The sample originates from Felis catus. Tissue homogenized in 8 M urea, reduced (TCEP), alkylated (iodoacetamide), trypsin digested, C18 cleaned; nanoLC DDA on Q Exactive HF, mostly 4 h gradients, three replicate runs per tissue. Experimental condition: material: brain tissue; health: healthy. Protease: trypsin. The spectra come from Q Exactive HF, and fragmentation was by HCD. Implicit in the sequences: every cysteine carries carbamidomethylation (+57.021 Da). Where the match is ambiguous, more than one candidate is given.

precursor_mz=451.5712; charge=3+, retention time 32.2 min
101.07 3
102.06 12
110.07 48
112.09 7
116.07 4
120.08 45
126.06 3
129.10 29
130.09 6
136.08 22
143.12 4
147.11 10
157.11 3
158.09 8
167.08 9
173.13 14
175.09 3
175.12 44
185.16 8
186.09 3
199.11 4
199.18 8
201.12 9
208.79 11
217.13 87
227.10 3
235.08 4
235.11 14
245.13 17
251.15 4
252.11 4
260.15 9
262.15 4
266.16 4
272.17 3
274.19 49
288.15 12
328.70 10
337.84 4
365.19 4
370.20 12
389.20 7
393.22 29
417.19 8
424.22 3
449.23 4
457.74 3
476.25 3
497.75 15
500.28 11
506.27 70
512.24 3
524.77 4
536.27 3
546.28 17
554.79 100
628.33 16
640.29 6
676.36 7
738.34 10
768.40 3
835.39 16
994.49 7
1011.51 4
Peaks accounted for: 175.12 (y1), 274.19 (y2), 500.28 (y4), 328.70 (y5^2+), 393.22 (y6^2+), 457.74 (y7^2+), 506.27 (y8^2+), 337.84 (y8^3+), 554.79 (y9^2+), 370.20 (y9^3+), 628.33 (y10^2+), 245.13 (b2), 157.11 (y1-H2O), 158.09 (y1-NH3), 768.40 (y6-NH3), 994.49 (y8-NH3), 497.75 (y8-NH3^2+), 546.28 (y9-NH3^2+), 217.13 (a2), 199.11 (internal PE-CO), 227.10 (internal PE), 738.34 (internal PEERPE), 102.06 (E immonium), 112.09 (R-NH3 immonium), 120.08 (F immonium)
ID: PFPPEERPEVR
Match confidence: near certain
Next best: n/a
Chemical formula: C61H93N17O18
Precursor error: +2.5 ppm
Explained intensity: 65%
Bonds covered: 9 of 10
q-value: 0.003
From protein: Contactin-1 (CNTN1, A0ABI7YJX7)
Taxon: Felis catus
Observed mass: 1351.692 Da
Cleavage: one end was not made by the enzyme